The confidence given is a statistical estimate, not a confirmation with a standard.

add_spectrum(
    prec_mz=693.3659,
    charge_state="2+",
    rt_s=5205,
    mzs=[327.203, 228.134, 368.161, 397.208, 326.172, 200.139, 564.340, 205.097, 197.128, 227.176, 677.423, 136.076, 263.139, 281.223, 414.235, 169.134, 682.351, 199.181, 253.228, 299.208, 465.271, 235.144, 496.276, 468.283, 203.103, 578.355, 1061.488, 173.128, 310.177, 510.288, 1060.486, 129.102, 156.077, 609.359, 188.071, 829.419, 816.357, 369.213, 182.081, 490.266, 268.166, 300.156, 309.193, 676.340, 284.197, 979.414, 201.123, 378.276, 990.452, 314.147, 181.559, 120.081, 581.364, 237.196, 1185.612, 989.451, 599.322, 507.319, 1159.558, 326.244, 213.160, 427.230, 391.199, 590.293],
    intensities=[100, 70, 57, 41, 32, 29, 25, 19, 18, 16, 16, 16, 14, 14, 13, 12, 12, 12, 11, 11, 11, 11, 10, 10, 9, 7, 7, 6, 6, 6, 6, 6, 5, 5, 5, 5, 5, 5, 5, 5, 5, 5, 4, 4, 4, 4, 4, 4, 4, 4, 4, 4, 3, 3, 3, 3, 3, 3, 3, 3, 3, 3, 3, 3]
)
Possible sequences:
  ILVAC[Carbamidomethyl]FPSAIASH, probability 90%
Calculated monoisotopic mass: 1384.7173 Da; Error: -0.0 ppm; Cleavages seen: 8 of 12; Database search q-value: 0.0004; Protein match: Membrane protein MLC1 (MLC1, Q15049); Residues: 235-247; Protein's organism: Homo sapiens; Cleavage: one end was not made by the enzyme; Order taken from the database: P7-A9, A11-S12
Explained peaks:
120.081	imm(F)
156.077	y1
199.181	a2
227.176	b2
314.147	y3
326.244	b3
427.230	y4
682.351	y7
829.419	y8
989.451	y9
990.452	y9 M+1
1060.486	y10
1061.488	y10 M+1
1159.558	y11

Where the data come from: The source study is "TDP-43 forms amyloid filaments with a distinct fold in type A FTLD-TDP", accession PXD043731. Origin (species): Homo sapiens. Proteins were proteolysed with chymotrypsin. Mass spectrometer Orbitrap Eclipse, fragmentation HCD.